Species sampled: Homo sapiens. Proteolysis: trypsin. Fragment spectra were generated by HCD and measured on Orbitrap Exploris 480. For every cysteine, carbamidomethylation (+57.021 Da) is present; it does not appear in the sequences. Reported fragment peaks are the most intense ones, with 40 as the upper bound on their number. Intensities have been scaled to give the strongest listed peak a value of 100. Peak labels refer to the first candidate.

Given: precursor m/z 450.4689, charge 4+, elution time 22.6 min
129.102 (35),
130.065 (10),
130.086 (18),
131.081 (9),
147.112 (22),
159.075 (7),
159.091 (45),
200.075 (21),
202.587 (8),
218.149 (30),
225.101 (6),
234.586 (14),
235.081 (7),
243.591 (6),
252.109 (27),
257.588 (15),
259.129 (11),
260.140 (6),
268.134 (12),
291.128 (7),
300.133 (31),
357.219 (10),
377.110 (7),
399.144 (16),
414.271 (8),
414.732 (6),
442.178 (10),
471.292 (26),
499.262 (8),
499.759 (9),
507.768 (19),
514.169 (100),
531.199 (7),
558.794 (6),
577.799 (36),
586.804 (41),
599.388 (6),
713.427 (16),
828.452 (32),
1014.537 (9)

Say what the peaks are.
y1-H2O+ 129.102, y1-NH3+ 130.086, internal GT-CO 131.081, y1+ 147.112, internal GT 159.075, W immonium 159.091, b3++ 200.075, y2+ 218.149, b2-NH3+ 235.081, b2+ 252.109, b4++ 257.588, y7++ 357.219, internal NM(+15.99)D 377.110, b3+ 399.144, y4+ 414.271, y8++ 414.732, y5+ 471.292, y9-NH3++ 499.262, y9-NH3++ isotope 499.759, y9++ 507.768, b4+ 514.169, y11-H2O++ 577.799, y11++ 586.804, y6+ 599.388, y7+ 713.427, y8+ 828.452, y9+ 1014.537

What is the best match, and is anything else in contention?
  HNM(+15.99)DIGTWDNKGPVAK (99%)

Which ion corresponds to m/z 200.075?
Ion b3++ is the peak at m/z 200.075: the first 3 residues (HNM), charge 2+.

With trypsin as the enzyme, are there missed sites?
The peptide has 1, after K11.

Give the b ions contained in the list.
b2, b3 and b4.

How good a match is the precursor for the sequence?
theoretical_mz=450.4690; error=-0.2 ppm.